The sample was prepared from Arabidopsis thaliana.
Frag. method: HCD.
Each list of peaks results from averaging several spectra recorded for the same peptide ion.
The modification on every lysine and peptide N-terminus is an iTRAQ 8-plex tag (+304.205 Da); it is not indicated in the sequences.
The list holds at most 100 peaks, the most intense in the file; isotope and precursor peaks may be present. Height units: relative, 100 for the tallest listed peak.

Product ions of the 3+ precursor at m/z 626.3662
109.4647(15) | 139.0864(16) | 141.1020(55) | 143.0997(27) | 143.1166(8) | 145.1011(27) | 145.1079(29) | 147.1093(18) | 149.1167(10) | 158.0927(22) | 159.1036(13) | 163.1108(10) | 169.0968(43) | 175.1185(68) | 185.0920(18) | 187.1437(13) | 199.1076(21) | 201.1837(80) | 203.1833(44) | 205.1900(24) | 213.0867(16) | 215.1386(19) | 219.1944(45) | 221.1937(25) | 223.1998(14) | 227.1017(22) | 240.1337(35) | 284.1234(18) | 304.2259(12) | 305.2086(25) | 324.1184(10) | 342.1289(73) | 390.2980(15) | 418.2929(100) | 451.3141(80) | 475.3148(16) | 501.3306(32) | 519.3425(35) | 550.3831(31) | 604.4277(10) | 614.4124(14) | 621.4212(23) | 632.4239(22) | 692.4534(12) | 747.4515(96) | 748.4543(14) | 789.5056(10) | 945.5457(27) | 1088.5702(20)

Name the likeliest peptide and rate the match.
ITLDPEDPAAVK
Certainty: 0.99

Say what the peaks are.
451.3141 [y1]; 550.3831 [y2]; 621.4212 [y3]; 692.4534 [y4]; 789.5056 [y5]; 418.2929 [b1]; 519.3425 [b2]; 632.4239 [b3]; 747.4515 [b4]; 1088.5702 [b7]; 501.3306 [b2-H2O]; 614.4124 [b3-H2O]; 390.2980 [a1]; 604.4277 [a3]; 240.1337 [PAA internal]; 284.1234 [DPA internal]; 324.1184 [DPE-H2O internal]; 342.1289 [DPE internal]; 305.2086 [tag ion]; 748.4543 [b4 isotope]

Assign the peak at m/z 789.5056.
The signal at m/z 789.5056 corresponds to y5, namely the last 5 residues (PAAVK), charge 1+.

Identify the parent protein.
Probable ATP synthase 24 kDa subunit, mitochondrial (At2g21870, Q9SJ12), residues 70 to 81.